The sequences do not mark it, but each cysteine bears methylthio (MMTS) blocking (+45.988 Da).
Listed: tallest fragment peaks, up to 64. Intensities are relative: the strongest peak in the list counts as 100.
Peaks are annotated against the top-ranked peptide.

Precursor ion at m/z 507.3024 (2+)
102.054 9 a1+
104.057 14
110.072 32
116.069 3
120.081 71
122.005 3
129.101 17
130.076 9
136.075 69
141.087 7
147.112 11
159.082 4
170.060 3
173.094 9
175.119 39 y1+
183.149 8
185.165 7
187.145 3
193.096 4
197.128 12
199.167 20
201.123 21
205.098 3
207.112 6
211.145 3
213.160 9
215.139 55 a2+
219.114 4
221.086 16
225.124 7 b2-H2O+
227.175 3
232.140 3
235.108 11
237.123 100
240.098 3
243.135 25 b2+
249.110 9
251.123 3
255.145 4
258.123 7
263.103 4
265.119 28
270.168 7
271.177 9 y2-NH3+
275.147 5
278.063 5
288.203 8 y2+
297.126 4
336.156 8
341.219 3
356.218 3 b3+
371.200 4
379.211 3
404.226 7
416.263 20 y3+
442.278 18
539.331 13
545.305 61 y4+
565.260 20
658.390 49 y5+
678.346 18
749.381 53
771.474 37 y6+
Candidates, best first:
1. ELLIEQLR	good
2. ELLLEQLR	speculative
I/L variants: identical fragment masses.
Molecular formula: C45H80N12O14 | Share of listed intensity explained: 31% | Precursor neutral mass: 1012.590 Da

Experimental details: In terms of species, the sample is from Gallus gallus. Sample details: strain: specific-pathogen-free White Leghorn; material: spleen; time: 4 days post-infection. Digestion enzyme: trypsin. What were the spectra measured on? Q Exactive.